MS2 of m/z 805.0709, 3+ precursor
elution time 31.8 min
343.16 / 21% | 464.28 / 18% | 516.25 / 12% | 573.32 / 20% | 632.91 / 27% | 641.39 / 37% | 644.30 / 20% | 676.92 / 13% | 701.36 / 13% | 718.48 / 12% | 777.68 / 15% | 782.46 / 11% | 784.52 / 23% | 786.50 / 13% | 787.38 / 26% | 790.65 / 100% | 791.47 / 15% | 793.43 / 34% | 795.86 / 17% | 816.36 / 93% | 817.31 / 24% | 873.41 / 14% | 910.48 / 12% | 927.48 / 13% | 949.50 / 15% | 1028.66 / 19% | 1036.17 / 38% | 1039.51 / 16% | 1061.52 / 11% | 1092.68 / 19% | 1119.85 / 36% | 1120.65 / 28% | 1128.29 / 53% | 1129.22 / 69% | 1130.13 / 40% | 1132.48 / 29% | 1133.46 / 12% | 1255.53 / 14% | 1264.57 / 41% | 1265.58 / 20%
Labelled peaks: y3 at 343.16, y8 at 927.48, y8^2 at 464.28, y11^2 at 641.39, y12^2 at 676.92, y19^2 at 949.50, y21^2 at 1028.66, b4 at 516.25, b5 at 573.32, b6 at 644.30, b7 at 701.36, b8 at 816.36, b9 at 873.41, b11 at 1061.52, b12 at 1132.48, b20^2 at 1036.17, b22^2 at 1119.85, y8-NH3 at 910.48, y9-NH3 at 1039.51, y11-NH3 at 1264.57, y13-H2O^2 at 718.48, b8 isotope at 817.31, b12 isotope at 1133.46, y11-NH3 isotope at 1265.58
Hits:
1. [+229.1629]-GAGTGAGDGSTAPQELNNSRPAR [almost certain, 99%]
PTMs: a TMT 6/10/11-plex tag on the N-terminus
Molecular formula: C94[13C]4H162N33[15N]O37
Calculated mass: 2412.1945 Da
Bonds covered: 12 of 22
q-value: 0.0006
Protein match: CUE domain-containing protein 1 (Cuedc1, Q8R3V6)
Location: 22-44
Protein's organism: Mus musculus
Order taken from the database: G1-A2, G3-T4, S10-T11, P13-E15, L16-R20, P21-A22

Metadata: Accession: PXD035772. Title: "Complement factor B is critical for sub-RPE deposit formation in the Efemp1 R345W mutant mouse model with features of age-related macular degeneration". Sample organism: Mus musculus. Digested with trypsin. MS instrument: Orbitrap Fusion Lumos | fragmentation: CID. Fragment masses are of low resolution, good to about 0.5 m/z.